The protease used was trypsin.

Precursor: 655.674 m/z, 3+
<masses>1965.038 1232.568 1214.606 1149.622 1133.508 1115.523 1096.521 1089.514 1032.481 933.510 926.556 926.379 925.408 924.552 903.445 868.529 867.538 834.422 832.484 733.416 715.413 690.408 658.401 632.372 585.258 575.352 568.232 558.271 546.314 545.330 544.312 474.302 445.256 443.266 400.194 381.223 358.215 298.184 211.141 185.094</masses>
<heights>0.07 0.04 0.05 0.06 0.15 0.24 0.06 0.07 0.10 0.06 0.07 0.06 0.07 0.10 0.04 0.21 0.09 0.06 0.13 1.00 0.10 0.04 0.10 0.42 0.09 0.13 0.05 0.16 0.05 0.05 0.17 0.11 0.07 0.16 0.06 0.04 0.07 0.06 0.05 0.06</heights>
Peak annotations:
- y4, 474.302
- y5 +T, 575.352
- y6 +G, 632.372
- y7 +T, 733.416
- y8 +V, 832.484
- y11 +SET, 1149.622
- y15²⁺, 834.422
- b2 +SP, 185.094
- b8, 903.445
- b9 +E, 1032.481
- b10 +T, 1133.508
- y7-H2O, 715.413
- y7-H2O²⁺, 358.215
- b10-H2O, 1115.523
- b10-H2O²⁺, 558.271
- b11-H2O, 1214.606
Rank 1: SPIFSHFSETVTGTSVIR (firm, 99%)
Calculated mass: 1964.0003 Da
Explained intensity: 60%
Bonds covered: 10 of 17
Observed mass: 1964.000 Da